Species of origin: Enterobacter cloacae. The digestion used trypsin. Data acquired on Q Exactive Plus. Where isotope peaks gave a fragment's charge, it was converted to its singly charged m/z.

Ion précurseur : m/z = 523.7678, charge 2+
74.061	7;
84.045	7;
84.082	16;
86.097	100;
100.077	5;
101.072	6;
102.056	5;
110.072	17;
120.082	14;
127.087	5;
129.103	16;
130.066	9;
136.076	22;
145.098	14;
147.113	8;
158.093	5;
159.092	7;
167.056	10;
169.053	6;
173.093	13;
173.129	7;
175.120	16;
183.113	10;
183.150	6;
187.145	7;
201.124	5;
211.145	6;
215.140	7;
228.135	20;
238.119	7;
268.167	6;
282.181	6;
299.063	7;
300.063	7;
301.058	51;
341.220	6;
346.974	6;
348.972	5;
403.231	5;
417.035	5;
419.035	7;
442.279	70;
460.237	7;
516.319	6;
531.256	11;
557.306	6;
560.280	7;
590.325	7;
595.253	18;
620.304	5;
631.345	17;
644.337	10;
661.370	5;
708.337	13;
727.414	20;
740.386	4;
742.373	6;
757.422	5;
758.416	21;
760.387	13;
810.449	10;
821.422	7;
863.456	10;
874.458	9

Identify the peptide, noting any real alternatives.
ATM(ox)GLDPGLR
Reliability: 99%

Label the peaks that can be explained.
86.10 immonium L/I
442.28 y4
727.41 y7
175.12 y1
145.10 a2
173.09 b2
810.45 y8-CH4SO
74.06 immonium T
557.31 y5
268.17 internal PGL
158.09 y1-NH3